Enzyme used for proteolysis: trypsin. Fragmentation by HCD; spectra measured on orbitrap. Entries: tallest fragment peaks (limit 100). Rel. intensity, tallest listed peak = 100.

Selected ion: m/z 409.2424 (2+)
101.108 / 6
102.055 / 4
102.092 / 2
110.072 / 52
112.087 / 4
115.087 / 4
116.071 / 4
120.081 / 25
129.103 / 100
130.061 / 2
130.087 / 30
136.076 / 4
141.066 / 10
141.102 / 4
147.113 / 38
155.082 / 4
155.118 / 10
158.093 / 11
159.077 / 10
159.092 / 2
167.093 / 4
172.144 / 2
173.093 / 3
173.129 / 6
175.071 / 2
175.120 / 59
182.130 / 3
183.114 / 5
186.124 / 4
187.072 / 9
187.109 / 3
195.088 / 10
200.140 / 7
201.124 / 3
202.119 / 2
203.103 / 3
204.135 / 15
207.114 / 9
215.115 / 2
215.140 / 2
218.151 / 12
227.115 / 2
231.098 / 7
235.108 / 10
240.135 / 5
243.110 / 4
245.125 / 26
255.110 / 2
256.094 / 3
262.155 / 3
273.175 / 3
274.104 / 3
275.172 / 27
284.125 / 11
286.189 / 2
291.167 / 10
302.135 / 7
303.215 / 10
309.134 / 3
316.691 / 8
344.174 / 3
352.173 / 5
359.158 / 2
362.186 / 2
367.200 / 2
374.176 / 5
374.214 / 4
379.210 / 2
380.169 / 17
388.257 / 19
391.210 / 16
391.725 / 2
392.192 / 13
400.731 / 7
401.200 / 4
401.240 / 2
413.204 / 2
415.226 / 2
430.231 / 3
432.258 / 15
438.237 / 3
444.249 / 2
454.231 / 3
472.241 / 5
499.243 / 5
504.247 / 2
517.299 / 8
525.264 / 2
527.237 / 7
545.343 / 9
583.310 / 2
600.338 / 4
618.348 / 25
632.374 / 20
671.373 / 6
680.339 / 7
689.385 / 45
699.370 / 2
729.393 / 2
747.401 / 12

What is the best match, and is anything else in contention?
KATELGAK
Probability correct: 99%

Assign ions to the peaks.
147.113 y1, 218.151 y2, 275.172 y3, 388.257 y4, 517.299 y5, 618.348 y6, 689.385 y7, 200.140 b2, 430.231 b4, 600.338 b6, 671.373 b7, 129.103 y1-H2O, 130.087 y1-NH3, 201.124 y2-NH3, 182.130 b2-H2O, 183.114 b2-NH3, 413.204 b4-NH3, 583.310 b6-NH3, 101.108 a1, 172.144 a2, 400.731 precursor-NH3^2+, 284.125 internal ATE-H2O, 302.135 internal ATE, 102.055 imm. E

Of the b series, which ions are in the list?
b2, b4, b6 and b7.

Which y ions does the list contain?
y1, y2, y3, y4, y5, y6 and y7.

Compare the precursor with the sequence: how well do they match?
The mass error is -0.3 ppm, as the calculated m/z is 409.2425.

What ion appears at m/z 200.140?
The m/z 200.140 peak is b2, meaning the first 2 residues (KA), charge 1+.